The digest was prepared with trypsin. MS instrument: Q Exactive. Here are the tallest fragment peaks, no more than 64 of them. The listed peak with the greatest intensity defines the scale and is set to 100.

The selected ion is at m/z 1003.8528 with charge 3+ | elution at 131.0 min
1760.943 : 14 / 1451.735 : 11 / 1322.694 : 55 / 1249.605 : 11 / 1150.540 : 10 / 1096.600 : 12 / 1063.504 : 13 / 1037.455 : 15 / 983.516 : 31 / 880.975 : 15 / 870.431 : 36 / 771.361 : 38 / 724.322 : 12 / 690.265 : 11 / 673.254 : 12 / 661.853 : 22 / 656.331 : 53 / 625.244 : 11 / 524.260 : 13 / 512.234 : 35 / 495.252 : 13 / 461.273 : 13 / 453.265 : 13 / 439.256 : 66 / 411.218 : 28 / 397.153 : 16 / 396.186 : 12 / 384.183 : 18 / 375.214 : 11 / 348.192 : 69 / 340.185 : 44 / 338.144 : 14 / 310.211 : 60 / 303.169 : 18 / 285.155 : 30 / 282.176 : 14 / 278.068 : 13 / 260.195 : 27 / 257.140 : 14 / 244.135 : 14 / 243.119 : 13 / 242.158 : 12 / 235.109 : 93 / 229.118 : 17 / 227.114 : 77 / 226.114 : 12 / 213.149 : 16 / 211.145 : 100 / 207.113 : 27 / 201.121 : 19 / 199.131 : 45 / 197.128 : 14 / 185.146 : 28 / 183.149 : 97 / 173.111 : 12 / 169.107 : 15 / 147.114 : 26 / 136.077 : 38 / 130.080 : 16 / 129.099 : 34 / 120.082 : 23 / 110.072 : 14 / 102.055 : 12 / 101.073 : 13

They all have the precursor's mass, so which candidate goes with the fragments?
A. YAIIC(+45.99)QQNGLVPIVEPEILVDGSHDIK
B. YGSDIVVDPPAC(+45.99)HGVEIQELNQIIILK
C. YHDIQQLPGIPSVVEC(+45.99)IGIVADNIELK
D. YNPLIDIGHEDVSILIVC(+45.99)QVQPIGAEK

Result: A, YAIIC(+45.99)QQNGLVPIVEPEILVDGSHDIK. b and y ions matched to peaks: 18 for A, 2 for B, 2 for C and 1 for D.

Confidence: near certain, 99%
Peak labels: 147.114 [y1] | 260.195 [y2] | 656.331 [y6] | 771.361 [y7] | 870.431 [y8] | 983.516 [y9] | 1096.600 [y10] | 1322.694 [y12] | 661.853 [y12 2+] | 1451.735 [y13] | 1760.943 [y16] | 880.975 [y16 2+] | 235.109 [b2] | 348.192 [b3] | 461.273 [b4] | 1037.455 [b9] | 1150.540 [b10] | 1249.605 [b11] | 495.252 [y4-NH3] | 207.113 [a2] | 285.155 [int NGL] | 310.211 [int LVP] | 340.185 [int PEI] | 439.256 [int PIVE] | 102.055 [imm E] | 110.072 [imm H] | 136.077 [imm Y]